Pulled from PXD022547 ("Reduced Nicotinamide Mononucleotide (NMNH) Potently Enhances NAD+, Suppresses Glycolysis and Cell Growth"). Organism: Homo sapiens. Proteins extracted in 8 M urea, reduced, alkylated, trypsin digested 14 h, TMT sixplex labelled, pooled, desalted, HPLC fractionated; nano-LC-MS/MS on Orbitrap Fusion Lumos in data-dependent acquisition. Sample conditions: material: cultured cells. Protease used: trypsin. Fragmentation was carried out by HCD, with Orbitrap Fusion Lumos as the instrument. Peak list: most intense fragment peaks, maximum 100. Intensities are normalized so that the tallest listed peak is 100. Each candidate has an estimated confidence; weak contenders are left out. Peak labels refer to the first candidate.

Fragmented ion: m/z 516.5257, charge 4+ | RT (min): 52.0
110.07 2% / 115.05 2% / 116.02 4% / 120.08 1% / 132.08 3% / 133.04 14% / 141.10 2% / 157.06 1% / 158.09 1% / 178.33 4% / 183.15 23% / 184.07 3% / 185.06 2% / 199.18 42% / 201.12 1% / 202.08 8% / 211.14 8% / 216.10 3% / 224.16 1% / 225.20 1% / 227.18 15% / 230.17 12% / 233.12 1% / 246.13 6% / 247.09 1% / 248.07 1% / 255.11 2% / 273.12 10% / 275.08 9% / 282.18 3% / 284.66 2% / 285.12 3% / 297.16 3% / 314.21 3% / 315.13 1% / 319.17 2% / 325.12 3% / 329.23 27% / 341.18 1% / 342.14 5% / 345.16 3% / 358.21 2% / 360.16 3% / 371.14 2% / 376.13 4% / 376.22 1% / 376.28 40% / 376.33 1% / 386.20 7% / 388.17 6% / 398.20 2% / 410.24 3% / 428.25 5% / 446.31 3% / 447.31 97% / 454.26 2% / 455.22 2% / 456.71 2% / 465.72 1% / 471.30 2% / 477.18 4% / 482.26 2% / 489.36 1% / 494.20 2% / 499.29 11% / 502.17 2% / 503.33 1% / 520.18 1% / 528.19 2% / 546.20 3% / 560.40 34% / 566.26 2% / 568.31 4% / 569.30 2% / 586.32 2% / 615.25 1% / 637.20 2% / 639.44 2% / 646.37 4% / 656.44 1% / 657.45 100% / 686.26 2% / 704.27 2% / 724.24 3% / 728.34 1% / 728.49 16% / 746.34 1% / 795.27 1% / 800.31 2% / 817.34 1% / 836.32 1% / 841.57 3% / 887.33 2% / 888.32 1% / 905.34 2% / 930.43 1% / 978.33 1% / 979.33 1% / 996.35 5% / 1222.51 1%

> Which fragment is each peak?
- y1, 376.28
- y2, 447.31
- y2^2+, 224.16
- y3, 560.40
- y4, 657.45
- y4^2+, 329.23
- y5, 728.49
- y6, 841.57
- b2, 227.18
- b3, 314.21
- b4, 428.25
- b5, 499.29
- b6, 586.32
- b7, 746.34
- b11, 1222.51
- y4-H2O, 639.44
- b4-H2O, 410.24
- b5-NH3, 482.26
- b6-H2O, 568.31
- b7-H2O, 728.34
- b9-H2O, 930.43
- a2, 199.18
- a5, 471.30
- internal-PL-CO, 183.15
- internal-SN-H2O, 184.07
- internal-IS, 201.12
- internal-SN, 202.08
- internal-PL, 211.14
- internal-TN, 216.10
- internal-NC(+57.02)-CO, 247.09
- internal-SC(+57.02), 248.07
- internal-SNA-H2O, 255.11
- internal-SNA, 273.12
- internal-NC(+57.02), 275.08
- internal-LAP, 282.18
- internal-C(+57.02)LA, 345.16
- internal-TNC(+57.02), 376.13
- internal-ISNA, 386.20
- internal-NC(+57.02)L, 388.17
- internal-C(+57.02)TTN, 477.18
- immonium C(cam), 133.04
- whole tag, 230.17

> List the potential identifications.
IISNASC(+57.02)TTNC(+57.02)LAPLAK(+229.16)
Match confidence: near certain
Other candidates: none close

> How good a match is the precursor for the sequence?
Calculated m/z: 516.5261; error: -0.8 ppm.

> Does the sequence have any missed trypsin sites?
None present.

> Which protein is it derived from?
Glyceraldehyde-3-phosphate dehydrogenase (GAPDH, P04406), residues 146 to 162.